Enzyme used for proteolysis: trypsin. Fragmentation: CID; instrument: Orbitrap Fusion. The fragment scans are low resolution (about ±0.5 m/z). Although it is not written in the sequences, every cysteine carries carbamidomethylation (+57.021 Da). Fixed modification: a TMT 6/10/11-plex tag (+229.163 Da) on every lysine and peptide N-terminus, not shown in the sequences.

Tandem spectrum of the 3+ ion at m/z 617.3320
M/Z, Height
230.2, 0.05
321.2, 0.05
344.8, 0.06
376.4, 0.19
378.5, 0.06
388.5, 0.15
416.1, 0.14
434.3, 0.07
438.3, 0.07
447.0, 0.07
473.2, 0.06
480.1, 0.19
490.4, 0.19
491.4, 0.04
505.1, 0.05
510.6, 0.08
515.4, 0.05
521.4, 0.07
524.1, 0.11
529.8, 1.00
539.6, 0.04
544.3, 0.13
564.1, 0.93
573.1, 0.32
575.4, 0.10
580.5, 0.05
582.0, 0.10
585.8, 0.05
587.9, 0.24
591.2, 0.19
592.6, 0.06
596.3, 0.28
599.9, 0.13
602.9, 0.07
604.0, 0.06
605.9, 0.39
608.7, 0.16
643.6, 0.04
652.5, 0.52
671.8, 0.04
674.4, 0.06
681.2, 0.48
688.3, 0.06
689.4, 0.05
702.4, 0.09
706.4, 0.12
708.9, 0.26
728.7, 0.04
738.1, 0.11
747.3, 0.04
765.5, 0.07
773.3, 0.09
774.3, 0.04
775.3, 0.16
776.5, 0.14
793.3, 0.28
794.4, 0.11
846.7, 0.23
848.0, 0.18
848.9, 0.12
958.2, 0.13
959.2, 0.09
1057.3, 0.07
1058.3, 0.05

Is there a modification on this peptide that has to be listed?
No reportable modification.

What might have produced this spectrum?
WQASAGQVSDTNK, very high, 99%

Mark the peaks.
376.4 [y1] | 416.1 [b1] | 473.2 [y2-NH3] | 480.1 [b7++] | 490.4 [y2] | 491.4 [y2 isotope] | 510.6 [y7++] | 544.3 [b2] | 564.1 [b9-H2O++] | 573.1 [b9++] | 591.2 [y3] | 671.8 [b11-H2O++] | 681.2 [b11++] | 688.3 [y4-H2O] | 702.4 [b4] | 706.4 [y4] | 708.9 [y12-H2O++] | 728.7 [b12-H2O++] | 738.1 [b12++] | 773.3 [b5] | 774.3 [b5 isotope] | 775.3 [y5-H2O] | 793.3 [y5] | 794.4 [y5 isotope] | 1057.3 [b8] | 1058.3 [b8 isotope]

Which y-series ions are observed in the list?
y1, y2, y3, y4, y5 and y7.

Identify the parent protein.
Lysine-specific demethylase 5B (KDM5B, Q9UGL1), residues 1291 to 1303.

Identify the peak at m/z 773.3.
Peak m/z 773.3 -> b5: the first 5 residues (WQASA), charge 1+.